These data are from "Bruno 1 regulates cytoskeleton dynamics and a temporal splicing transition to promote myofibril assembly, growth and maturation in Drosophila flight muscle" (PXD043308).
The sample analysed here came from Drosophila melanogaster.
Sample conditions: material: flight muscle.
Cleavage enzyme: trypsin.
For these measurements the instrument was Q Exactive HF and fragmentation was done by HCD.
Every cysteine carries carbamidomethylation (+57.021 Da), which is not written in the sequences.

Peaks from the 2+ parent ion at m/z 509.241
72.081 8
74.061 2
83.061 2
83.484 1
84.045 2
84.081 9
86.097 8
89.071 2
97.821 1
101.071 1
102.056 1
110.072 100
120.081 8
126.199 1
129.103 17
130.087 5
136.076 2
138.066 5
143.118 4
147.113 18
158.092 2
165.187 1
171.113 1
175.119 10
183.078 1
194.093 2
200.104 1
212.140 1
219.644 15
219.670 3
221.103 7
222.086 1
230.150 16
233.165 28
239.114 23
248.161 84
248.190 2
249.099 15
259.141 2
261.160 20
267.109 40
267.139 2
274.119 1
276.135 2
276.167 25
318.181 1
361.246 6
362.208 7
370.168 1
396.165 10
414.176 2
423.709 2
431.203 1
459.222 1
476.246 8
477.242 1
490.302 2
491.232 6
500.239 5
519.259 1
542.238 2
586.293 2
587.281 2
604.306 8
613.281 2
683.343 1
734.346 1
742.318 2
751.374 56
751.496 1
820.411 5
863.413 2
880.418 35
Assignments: imm. T (74.061), imm. E-H2O (84.045), imm. Q (101.071), imm. E (102.056), imm. H (110.072), imm. F (120.081), y1-NH3 (158.092), y1 (175.119), internal QA (200.104), a2 (239.114), b2-H2O (249.099), y2-NH3 (259.141), b2 (267.109), internal FQ (276.135), y2 (276.167), b3-H2O (396.165), b3 (414.176), y4-NH3 (459.222), y4 (476.246), prec-H2O++ (500.239), b4 (542.238), y5-H2O (586.293), y5-NH3 (587.281), y5 (604.306), y6-NH3 (734.346), b6 (742.318), y6 (751.374), y7 (880.418)
Match: HEFQAETR, firm
PTMs: none
Calculated mass: 1016.4676 Da
Intensity explained: 55%
Bond coverage: 6 of 7
Protein's organism: Drosophila melanogaster